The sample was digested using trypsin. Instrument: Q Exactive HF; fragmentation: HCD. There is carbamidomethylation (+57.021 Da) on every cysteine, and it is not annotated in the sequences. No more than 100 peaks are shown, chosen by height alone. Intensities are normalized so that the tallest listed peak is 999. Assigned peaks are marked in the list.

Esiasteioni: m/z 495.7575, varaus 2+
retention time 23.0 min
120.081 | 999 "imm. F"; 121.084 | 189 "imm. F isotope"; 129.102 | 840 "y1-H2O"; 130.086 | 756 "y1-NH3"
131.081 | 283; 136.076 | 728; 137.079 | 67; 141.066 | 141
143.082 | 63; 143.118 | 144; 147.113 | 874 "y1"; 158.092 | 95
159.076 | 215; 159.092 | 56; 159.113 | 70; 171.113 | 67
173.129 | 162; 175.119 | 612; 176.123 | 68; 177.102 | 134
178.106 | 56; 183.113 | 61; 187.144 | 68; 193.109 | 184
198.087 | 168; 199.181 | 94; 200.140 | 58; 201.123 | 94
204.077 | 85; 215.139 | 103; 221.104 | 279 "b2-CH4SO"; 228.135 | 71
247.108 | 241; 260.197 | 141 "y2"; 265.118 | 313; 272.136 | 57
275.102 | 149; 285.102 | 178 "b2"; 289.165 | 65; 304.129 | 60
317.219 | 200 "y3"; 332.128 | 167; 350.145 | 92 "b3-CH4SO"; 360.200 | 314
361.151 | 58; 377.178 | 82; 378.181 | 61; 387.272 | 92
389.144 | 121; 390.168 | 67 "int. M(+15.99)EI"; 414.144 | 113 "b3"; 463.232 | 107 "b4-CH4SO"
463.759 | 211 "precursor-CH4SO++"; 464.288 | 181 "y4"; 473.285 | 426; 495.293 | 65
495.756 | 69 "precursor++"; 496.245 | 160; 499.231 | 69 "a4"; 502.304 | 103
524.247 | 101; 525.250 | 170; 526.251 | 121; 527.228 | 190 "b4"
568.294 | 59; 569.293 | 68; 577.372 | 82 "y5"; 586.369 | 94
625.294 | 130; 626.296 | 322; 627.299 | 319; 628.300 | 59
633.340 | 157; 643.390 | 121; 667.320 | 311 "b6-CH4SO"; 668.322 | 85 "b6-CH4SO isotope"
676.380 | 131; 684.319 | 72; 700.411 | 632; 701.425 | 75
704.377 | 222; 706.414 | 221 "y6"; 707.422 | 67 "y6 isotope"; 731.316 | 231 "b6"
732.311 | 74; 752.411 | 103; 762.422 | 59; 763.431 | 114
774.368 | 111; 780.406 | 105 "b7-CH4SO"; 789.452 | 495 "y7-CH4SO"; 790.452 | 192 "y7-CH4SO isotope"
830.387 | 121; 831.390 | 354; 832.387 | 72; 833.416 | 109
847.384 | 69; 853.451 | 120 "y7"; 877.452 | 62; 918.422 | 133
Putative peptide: HM(+15.99)EIFGLK (99%)
PTMs: oxidation on M2
Formula: C45H71N11O12S
Theoretical neutral mass: 989.5004 Da
Precursor mass error: +0.0 ppm
Intensity explained: 41%
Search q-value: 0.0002
Probably co-isolated: ASEAMDVLR (2+, m/z 496.25): 159.08 [b2] | 175.12 [y1] | 387.27 [y3] | 633.34 [y5] | 704.38 [y6] | 833.42 [y7]